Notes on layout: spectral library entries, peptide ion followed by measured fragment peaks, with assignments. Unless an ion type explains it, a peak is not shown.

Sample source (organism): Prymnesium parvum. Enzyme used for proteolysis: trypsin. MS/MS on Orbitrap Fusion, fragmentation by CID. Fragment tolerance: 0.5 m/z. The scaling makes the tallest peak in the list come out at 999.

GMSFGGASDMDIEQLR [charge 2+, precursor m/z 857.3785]
[288.12,110] (y(2))
[416.25,176] (y(3))
[545.23,601] (y(4))
[546.25,129] (y(4) M+1)
[590.23,501] (b(7)-H2O)
[608.29,256] (b(7))
[677.25,147] (b(8)-H2O)
[719.90,206] (y(13)(2+))
[763.33,139] (y(14)(2+))
[773.53,430] (y(6))
[810.33,264] (b(9))
[811.40,150] (b(9) M+1)
[848.32,471] (prec-H2O(2+))
[904.45,412] (y(7))
[1019.55,453] (y(8))
[1020.54,259] (y(8) M+1)
[1106.49,999] (y(9))
[1107.61,286] (y(9) M+1)
[1151.49,119] (b(12)-H2O)
[1169.47,110] (b(12))
[1177.51,215] (y(10))
[1291.58,496] (y(12))
[1292.39,126] (y(12) M+1)
Est. probability: 99%

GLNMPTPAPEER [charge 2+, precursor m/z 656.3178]
[285.15,186] (b(3))
[304.17,27] (y(2))
[388.16,57] (a(4))
[416.26,191] (b(4))
[417.31,27] (b(4) M+1)
[514.34,34] (y(9)(2+))
[530.31,166] (y(4))
[531.14,33] (y(4) M+1)
[614.39,111] (b(6))
[647.23,131] (prec-H2O(2+))
[698.26,115] (y(6))
[799.38,30] (y(7))
[896.46,999] (y(8))
[897.48,333] (y(8) M+1)
[1027.52,24] (y(9))
Est. probability: 99%